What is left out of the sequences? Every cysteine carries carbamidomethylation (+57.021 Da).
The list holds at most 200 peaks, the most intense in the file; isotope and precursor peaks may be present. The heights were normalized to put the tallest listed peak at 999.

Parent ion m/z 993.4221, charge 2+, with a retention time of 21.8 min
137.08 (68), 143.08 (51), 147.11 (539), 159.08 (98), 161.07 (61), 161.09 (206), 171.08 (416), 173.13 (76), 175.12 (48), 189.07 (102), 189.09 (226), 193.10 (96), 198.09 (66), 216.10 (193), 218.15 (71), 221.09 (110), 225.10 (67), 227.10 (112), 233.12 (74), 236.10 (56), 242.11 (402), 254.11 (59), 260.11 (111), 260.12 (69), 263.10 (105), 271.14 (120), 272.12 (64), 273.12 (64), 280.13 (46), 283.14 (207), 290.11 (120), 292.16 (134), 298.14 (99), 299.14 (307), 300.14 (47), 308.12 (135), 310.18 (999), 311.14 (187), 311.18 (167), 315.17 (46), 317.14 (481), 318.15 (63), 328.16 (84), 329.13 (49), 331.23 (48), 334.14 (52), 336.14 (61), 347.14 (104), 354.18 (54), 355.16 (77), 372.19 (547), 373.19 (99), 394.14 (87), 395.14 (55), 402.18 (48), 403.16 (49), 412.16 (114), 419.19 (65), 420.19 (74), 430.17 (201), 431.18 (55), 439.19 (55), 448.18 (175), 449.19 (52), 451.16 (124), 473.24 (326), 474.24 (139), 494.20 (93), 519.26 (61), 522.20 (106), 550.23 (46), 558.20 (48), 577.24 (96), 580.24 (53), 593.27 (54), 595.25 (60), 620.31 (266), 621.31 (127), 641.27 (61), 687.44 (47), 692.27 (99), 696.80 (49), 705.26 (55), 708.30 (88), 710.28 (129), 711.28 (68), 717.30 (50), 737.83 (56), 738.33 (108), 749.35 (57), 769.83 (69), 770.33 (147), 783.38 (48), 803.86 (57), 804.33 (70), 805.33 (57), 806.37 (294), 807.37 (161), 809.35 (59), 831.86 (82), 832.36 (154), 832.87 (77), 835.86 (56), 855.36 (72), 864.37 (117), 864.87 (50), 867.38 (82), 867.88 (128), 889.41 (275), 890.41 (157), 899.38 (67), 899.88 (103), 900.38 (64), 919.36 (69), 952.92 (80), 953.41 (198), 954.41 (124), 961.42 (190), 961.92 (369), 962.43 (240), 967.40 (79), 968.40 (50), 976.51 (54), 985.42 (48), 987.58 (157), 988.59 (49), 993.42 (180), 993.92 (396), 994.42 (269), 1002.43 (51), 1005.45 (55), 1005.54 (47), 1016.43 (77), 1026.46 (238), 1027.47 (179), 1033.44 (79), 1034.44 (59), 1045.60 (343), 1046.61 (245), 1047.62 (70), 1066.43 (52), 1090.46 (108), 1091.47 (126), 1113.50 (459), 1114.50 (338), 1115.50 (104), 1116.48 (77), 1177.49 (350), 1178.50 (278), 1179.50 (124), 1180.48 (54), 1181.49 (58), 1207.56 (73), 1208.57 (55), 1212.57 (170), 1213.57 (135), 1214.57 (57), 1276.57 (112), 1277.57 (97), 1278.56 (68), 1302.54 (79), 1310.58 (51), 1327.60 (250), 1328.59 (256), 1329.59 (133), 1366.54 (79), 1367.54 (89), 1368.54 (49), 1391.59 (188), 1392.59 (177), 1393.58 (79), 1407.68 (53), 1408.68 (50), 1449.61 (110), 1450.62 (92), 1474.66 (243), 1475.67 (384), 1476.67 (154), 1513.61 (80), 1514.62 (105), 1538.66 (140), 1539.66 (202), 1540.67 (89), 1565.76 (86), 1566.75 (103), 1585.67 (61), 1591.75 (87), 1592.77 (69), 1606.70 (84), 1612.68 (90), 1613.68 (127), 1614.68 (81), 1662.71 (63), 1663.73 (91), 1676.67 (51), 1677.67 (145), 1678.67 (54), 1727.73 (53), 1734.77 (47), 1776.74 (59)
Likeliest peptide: TSAGMFDVSHM(+15.99)GEFYYK
Probability correct: 99%
Close rivals: none
Chemical formula: C89H124N20O28S2
Calculated mass: 1984.8335 Da
Share of listed intensity explained: 68%
Backbone bonds with an ion: 15 of 16
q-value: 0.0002
Protein match: Aminomethyltransferase (gcvT, B5Y9D5)
Residues: 43-59
Protein's organism: Coprothermobacter proteolyticus
Neutral mass: 1984.830 Da
Stretches of unproven order: T1-S2
Identified fragments: y1 = 147.11, a2 = 161.09, b2-H2O = 171.08, b2 = 189.09, internal SAG-H2O = 198.09, internal SAG = 216.10, b3-H2O = 242.11, internal AGM = 260.11, b3 = 260.12, y2-H2O = 292.16, b4-H2O = 299.14, b4-H2O isotope = 300.14, y2 = 310.18, y2 isotope = 311.18, b4 = 317.14, b4 isotope = 318.15, internal GEF = 334.14, internal GMF = 336.14, internal SAGM = 347.14, internal MFD = 394.14, a5 = 420.19, b5-H2O = 430.17, b5-H2O isotope = 431.18, internal DVSH = 439.19, b5 = 448.18, b5 isotope = 449.19, internal GMFD = 451.16, y3 = 473.24, y3 isotope = 474.24, b6-H2O = 577.24, y9-H2O++ = 580.24, b6 = 595.25, y4 = 620.31, y4 isotope = 621.31, b7-H2O = 692.27, b7 = 710.28, b7 isotope = 711.28, y12-CH4SO++ = 737.83, y5 = 749.35, y12++ = 769.83, y6 = 806.37, y6 isotope = 807.37, b8 = 809.35, y15-CH4SO++ = 867.38, y15-CH4SO++ isotope = 867.88, y7-CH4SO = 889.41, y7-CH4SO isotope = 890.41, y15++ = 899.38, y15++ isotope = 899.88, y15++ 2nd isotope = 900.38, y7 = 953.41, y7 isotope = 954.41, precursor-CH4SO++ = 961.42, precursor-CH4SO++ isotope = 961.92, precursor-CH4SO++ 2nd isotope = 962.43, precursor++ = 993.42, precursor++ isotope = 993.92, precursor++ 2nd isotope = 994.42, a10 = 1005.45, y8-CH4SO = 1026.46, y8-CH4SO isotope = 1027.47, b10 = 1033.44, b10 isotope = 1034.44, y8 = 1090.46, y8 isotope = 1091.47, y9-CH4SO = 1113.50, y9-CH4SO isotope = 1114.50, y9-CH4SO 2nd isotope = 1115.50, b11-CH4SO = 1116.48, y9 = 1177.49, y9 isotope = 1178.50, y9 2nd isotope = 1179.50, b11 = 1180.48, b11 isotope = 1181.49, y10-CH4SO = 1212.57, y10-CH4SO isotope = 1213.57, y10-CH4SO 2nd isotope = 1214.57, y10 = 1276.57, y10 isotope = 1277.57, y10 2nd isotope = 1278.56, b13-CH4SO = 1302.54, y11-CH4SO = 1327.60, y11-CH4SO isotope = 1328.59, y11-CH4SO 2nd isotope = 1329.59, b13 = 1366.54, b13 isotope = 1367.54, b13 2nd isotope = 1368.54, y11 = 1391.59, y11 isotope = 1392.59, b14-CH4SO = 1449.61, b14-CH4SO isotope = 1450.62, y12-CH4SO = 1474.66, y12-CH4SO isotope = 1475.67, y12-CH4SO 2nd isotope = 1476.67, b14 = 1513.61, b14 isotope = 1514.62, y12 = 1538.66, y12 isotope = 1539.66, y12 2nd isotope = 1540.67, b15-CH4SO = 1612.68, b15-CH4SO isotope = 1613.68, b15-CH4SO 2nd isotope = 1614.68, y14-CH4SO = 1662.71, y14-CH4SO isotope = 1663.73, b15 = 1676.67

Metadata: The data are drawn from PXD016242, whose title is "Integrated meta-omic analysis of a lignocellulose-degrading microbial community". Protein digestion was performed with trypsin. The instrument was Q Exactive, and the fragmentation method was HCD.